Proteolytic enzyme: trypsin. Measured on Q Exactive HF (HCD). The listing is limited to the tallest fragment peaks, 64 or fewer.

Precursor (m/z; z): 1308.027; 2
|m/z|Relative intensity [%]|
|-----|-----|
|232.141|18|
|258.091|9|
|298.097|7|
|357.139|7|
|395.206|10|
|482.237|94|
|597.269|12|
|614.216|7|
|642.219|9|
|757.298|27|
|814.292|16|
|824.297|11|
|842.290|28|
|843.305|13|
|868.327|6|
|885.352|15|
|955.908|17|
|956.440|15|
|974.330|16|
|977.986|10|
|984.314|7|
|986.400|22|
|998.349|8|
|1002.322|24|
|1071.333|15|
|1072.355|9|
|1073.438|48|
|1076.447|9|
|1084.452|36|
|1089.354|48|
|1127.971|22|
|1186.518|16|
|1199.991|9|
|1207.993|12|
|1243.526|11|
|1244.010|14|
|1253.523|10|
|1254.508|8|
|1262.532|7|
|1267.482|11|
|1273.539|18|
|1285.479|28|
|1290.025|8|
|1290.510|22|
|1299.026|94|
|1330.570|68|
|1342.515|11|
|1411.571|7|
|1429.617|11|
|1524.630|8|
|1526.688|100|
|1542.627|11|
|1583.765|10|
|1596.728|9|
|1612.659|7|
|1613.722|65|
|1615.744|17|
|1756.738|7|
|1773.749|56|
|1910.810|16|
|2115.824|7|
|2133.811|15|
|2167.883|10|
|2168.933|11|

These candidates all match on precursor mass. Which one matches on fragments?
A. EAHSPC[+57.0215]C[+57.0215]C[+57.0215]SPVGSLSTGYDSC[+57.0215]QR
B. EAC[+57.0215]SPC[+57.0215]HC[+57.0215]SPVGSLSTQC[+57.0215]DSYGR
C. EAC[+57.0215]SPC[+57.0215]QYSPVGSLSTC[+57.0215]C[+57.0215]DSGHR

B, peptide EAC[+57.0215]SPC[+57.0215]HC[+57.0215]SPVGSLSTQC[+57.0215]DSYGR.

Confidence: 99%
Annotated peaks:
  232.141 y_2+
  258.091 internal PC[+57.0215]
  298.097 internal C[+57.0215]H
  395.206 y_3+
  482.237 y_4+
  597.269 y_5+
  757.298 y_6+
  842.290 b_7+
  868.327 y_7-NH3+
  885.352 y_7+
  955.908 y_17++
  974.330 a_8+
  984.314 b_8-H2O+
  986.400 y_8+
  1002.322 b_8+
  1071.333 b_9-H2O+
  1073.438 y_9+
  1084.452 y_19++
  1089.354 b_9+
  1127.971 y_20++
  1186.518 y_10+
  1207.993 y_21++
  1267.482 b_11-H2O+
  1273.539 y_11+
  1285.479 b_11+
  1299.026 precursor-H2O++
  1330.570 y_12+
  1342.515 b_12+
  1526.688 y_14+
  1542.627 b_14+
  1613.722 y_15+
  1756.738 y_16-NH3+
  1773.749 y_16+
  1910.810 y_17+
  2115.824 b_19-H2O+
  2133.811 b_19+
  2167.883 y_19+